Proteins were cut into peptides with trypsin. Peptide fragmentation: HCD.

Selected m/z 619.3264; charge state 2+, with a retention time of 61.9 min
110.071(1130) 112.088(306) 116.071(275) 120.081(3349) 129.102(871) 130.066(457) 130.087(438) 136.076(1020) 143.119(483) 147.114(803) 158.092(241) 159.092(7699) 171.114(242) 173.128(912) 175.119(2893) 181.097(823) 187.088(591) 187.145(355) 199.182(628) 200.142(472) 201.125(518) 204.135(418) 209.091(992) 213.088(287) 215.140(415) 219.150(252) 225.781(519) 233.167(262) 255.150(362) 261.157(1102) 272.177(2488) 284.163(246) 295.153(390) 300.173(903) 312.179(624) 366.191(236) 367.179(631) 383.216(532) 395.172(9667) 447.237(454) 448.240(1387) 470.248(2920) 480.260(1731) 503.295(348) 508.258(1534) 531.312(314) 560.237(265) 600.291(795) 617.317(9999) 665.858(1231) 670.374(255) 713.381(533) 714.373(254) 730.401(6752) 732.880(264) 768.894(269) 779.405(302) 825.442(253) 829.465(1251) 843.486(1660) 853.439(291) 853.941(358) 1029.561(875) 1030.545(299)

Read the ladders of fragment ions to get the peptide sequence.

In neutral form, the 2+ precursor at m/z 619.3264 has a mass of 1236.638 Da.

y ladder (C-terminus first), start = water + proton (19.018):
y1 175.119: +156.101 = R
y2 312.179: +137.060 = H
y3 383.216: +71.037 = A
y4 470.248: +87.032 = S
y5 617.317: +147.069 = F
y6 730.401: +113.084 = L/I
y7 843.486: +113.085 = L/I
y8 1029.561: +186.075 = W
The gap from the last y ion to the whole peptide (MH+) is 208.08, which corresponds to maybe A + H; order not shown

The b ions, taken from the N-terminus, build up from a proton (1.007):
b2 209.091: +208.084 = maybe A + H; order not shown
b3 395.172: +186.081 = W
b4 508.258: +113.086 = L/I

Putting the steps together: [gap 208.084]WLLFSAHR. This is not a full sequence. Read L as L or I.

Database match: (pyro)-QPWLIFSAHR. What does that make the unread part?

208.084: (pyro)-QP, 208.085 by calculation
The whole peptide comes to 1236.640 Da, against 1236.638 measured.

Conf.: 99%
Annotation: 175.119 -> y1 +R | 312.179 -> y2 +H | 383.216 -> y3 +A | 470.248 -> y4 +S | 617.317 -> y5 +F | 730.401 -> y6 +I | 843.486 -> y7 +L | 1029.561 -> y8 +W | 209.091 -> b2 +(pyro)-QP | 395.172 -> b3 +W | 508.258 -> b4 +L | 158.092 -> y1-NH3 | 295.153 -> y2-NH3 | 366.191 -> y3-NH3 | 600.291 -> y5-NH3 | 713.381 -> y6-NH3 | 181.097 -> a2 | 367.179 -> a3 | 480.260 -> a4 | 272.177 -> int(WL-CO) | 300.173 -> int(WL) | 110.071 -> immonium H | 112.088 -> immonium R-NH3 | 120.081 -> immonium F | 159.092 -> immonium W